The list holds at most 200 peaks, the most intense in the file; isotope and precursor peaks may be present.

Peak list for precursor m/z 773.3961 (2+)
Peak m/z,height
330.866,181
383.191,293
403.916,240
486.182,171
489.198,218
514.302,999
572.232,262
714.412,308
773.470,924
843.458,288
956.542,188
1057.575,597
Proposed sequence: [+42.0106]-M[+15.9949]EK[+42.0106]TLETVPLER [fairly high]
Calculated monoisotopic mass: 1544.7756 Da | Error: +1.3 ppm | Matched intensity: 61% | Bonds covered: 5 of 11 | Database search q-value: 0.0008 | Source protein: Heterogeneous nuclear ribonucleoproteins A2/B1 (HNRNPA2B1, P22626)
Peak labels:
- b3, 489.198
- y4, 514.302
- b4-H2O, 572.232
- y6, 714.412
- y7, 843.458
- y8, 956.542
- y9, 1057.575

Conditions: The specimen is from Homo sapiens. Sample details: strain: HepG2; material: cells; health: hepatoblastoma; genotype: wild type; extract: lysine acetylation peptide enrichment (pan anti-Kac). Enzyme used for proteolysis: trypsin. MS instrument: Q Exactive HF | fragmentation: HCD.